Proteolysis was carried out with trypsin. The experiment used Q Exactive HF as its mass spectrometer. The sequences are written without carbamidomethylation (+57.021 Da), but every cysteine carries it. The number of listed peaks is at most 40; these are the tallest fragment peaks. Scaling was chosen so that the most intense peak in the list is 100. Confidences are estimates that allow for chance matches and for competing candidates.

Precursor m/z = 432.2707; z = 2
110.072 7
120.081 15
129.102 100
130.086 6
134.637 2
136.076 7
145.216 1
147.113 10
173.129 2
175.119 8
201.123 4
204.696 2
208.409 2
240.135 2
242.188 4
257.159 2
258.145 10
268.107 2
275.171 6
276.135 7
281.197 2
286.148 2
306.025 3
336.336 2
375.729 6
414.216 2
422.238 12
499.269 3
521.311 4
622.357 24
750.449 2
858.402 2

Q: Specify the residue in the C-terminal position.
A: Lysine (K)

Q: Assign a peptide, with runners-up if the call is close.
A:
1) LKTVFQK | 99%

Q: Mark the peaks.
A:
- 147.113: y1
- 275.171: y2
- 422.238: y3
- 521.311: y4
- 622.357: y5
- 750.449: y6
- 375.729: y6^2
- 242.188: b2
- 129.102: y1-H2O
- 130.086: y1-NH3
- 257.159: y2-H2O
- 258.145: y2-NH3
- 120.081: F immonium

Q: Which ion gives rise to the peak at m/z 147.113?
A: Peak at m/z 147.113, assigned y1: the last residue (K), charge 1+.